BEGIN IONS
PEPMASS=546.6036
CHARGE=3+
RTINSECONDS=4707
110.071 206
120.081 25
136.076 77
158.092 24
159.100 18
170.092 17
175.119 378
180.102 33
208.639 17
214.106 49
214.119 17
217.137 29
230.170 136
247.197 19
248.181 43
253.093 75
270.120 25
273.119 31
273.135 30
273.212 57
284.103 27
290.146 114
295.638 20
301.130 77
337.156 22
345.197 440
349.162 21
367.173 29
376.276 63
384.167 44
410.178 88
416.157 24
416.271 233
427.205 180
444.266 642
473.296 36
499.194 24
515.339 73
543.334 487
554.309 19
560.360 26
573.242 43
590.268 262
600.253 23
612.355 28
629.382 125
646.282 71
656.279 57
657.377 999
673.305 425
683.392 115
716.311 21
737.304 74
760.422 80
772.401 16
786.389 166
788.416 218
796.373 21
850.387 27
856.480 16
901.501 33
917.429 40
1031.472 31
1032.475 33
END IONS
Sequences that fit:
  [+229.1629]-DVVNMLM[+15.9949]YHDR, 99%
Molecular formula: C67[13C]4H113N18[15N]O21S2
Calculated monoisotopic mass: 1636.7904 Da
Intensity explained: 86%
Cleavages seen: 10 of 10
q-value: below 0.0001
From protein: Glycogen phosphorylase, brain form (Pygb, Q8CI94)
Taxon: Mus musculus
Neutral mass: 1636.789 Da
Order not shown by the fragments: none
Labelled peaks: 657.38 [b4], 444.27 [b2], 543.33 [b3], 345.20 [b1], 673.31 [y5-CH4SO], 175.12 [y1], 590.27 [y4], 416.27 [a2], 788.42 [b5], 110.07 [imm H], 427.21 [y3], 786.39 [y6-CH4SO], 230.17 [intact tag], 629.38 [a4], 290.15 [y2], 410.18 [y3-NH3], 760.42 [a5], 301.13 [int. YH], 136.08 [imm Y], 253.09 [int. HD], 737.30 [y5], 515.34 [a3], 214.11 [y3²⁺], 573.24 [y4-NH3], 917.43 [y7-CH4SO], 1032.48 [y8-CH4SO iso1], 901.50 [b6], 1031.47 [y8-CH4SO], 273.12 [y2-NH3], 273.14 [int. YH-CO], 850.39 [y6], 158.09 [y1-NH3], 416.16 [int. YHD], 295.64 [y4²⁺], 214.12 [int. VN]

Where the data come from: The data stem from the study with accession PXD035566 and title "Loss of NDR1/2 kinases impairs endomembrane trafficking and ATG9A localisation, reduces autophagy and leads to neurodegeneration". Sampled organism(s): Mus musculus. Experimental condition: strain: C57BL/6J background; material: hippocampus; time: postnatal day 20; extract: total proteome (phospho-enrichment flow-through), high-pH reversed-phase fraction; tmt mix: 5 control and 5 Ndr1/2 double knockout hippocampi; fraction: high-pH fraction 4. The sample was digested using trypsin. The peptide ions were fragmented by HCD; the mass spectrometer was Orbitrap Eclipse.